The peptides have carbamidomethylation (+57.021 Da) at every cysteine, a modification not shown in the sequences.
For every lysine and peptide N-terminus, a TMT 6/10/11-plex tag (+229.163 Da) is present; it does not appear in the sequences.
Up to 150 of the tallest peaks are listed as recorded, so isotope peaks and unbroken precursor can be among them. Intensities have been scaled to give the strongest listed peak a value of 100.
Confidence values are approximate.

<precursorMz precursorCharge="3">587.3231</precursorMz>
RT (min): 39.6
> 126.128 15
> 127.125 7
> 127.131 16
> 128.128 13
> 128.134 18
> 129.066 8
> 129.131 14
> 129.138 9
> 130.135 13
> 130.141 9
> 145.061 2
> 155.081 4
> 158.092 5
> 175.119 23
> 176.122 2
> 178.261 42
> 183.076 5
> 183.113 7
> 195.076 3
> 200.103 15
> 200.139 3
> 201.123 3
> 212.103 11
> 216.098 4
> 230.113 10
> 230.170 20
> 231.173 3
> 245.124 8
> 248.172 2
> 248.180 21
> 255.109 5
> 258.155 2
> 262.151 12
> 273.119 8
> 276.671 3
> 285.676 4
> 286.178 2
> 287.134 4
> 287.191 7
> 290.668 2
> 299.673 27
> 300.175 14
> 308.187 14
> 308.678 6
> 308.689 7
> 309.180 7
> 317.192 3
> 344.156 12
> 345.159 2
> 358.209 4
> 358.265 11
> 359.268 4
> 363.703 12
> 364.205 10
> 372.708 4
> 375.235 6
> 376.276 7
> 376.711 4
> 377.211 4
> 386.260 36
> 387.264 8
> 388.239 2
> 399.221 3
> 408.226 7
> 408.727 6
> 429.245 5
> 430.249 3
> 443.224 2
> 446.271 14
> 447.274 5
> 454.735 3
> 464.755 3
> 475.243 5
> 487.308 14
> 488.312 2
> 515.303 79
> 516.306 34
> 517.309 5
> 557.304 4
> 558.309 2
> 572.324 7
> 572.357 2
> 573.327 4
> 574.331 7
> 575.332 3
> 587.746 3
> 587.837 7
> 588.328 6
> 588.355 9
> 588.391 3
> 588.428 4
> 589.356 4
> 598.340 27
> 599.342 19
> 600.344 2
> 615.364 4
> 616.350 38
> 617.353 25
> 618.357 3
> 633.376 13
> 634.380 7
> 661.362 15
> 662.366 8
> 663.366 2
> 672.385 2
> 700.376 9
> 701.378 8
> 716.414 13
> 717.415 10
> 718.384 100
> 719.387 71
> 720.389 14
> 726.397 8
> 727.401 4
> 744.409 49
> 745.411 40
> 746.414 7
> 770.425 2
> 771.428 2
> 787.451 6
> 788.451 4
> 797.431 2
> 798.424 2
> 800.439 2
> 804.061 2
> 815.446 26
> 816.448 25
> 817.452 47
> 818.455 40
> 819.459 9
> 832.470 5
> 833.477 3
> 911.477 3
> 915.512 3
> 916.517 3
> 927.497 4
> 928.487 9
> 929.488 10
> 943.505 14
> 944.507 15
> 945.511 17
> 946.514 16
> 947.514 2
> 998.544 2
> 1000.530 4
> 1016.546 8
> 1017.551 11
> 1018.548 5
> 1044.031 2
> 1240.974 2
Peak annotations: reporter at 126.13; reporter at 127.13; reporter at 127.13; reporter at 128.13; reporter at 128.13; reporter at 129.13; reporter at 129.14; reporter at 130.14; reporter at 130.14; internal GS at 145.06; y1-NH3 at 158.09; y1 at 175.12; y1 M+1 at 176.12; internal LS-H2O at 183.11; internal QA at 200.10; internal LS at 201.12; internal TQ-H2O at 212.10; internal SQ at 216.10; internal TQ at 230.11; tag ion at 230.17; tag ion M+1 at 231.17; y2-NH3 at 245.12; internal GSQ-H2O at 255.11; y2 at 262.15; internal GSQ at 273.12; internal SQA at 287.13; b1 at 287.19; internal GSQA at 344.16; internal GSQA M+1 at 345.16; y3-NH3 at 358.21; a2 at 358.27; a2 M+1 at 359.27; y3 at 375.24; b2 at 386.26; b2 M+1 at 387.26; y4-NH3 at 429.25; y4-NH3 M+1 at 430.25; y4 at 446.27; y4 M+1 at 447.27; a3 at 487.31; a3 M+1 at 488.31; b3 at 515.30; b3 M+1 at 516.31; b3 M+2 at 517.31; y5-NH3 at 557.30; y5-NH3 M+1 at 558.31; y5 at 574.33; y5 M+1 at 575.33; a4 at 588.36; a4 M+1 at 589.36; b4-H2O at 598.34; b4-H2O M+1 at 599.34; b4-H2O M+2 at 600.34; b4 at 616.35; b4 M+1 at 617.35; b4 M+2 at 618.36; y6 at 661.36; y6 M+1 at 662.37; y6 M+2 at 663.37; y7-H2O at 700.38; y7-H2O M+1 at 701.38; a5 at 716.41; a5 M+1 at 717.42; y7 at 718.38; y7 M+1 at 719.39; y7 M+2 at 720.39; b5-H2O at 726.40; b5-H2O M+1 at 727.40; b5 at 744.41; b5 M+1 at 745.41; b5 M+2 at 746.41; a6 at 787.45; a6 M+1 at 788.45; b6-H2O at 797.43; b6-NH3 at 798.42; b6 at 815.45; b6 M+1 at 816.45; y8 at 817.45; y8 M+1 at 818.46; y8 M+2 at 819.46; a7 at 915.51; a7 M+1 at 916.52; y9-H2O at 927.50; y9-NH3 at 928.49; y9-NH3 M+1 at 929.49; b7 at 943.51; b7 M+1 at 944.51; y9 at 945.51; y9 M+1 at 946.51; y9 M+2 at 947.51; y10-H2O at 998.54; y10 at 1016.55
Best match: GVETQAQVGSQALSR
How sure: 99%
Other possibilities: none
Molecular formula: C70[13C]4H127N22[15N]O26 | Monoisotopic mass: 1758.9427 Da | Explained intensity: 78% | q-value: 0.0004 | Protein match: Conserved oligomeric Golgi complex subunit 1 (Cog1, A0A8C2MH76) | Location: 928-942

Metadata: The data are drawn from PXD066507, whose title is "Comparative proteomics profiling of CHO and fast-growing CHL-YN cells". Organism(s): Cricetulus griseus. Peptides were produced with trypsin as the protease. Data were collected with HCD fragmentation on Orbitrap Fusion Lumos.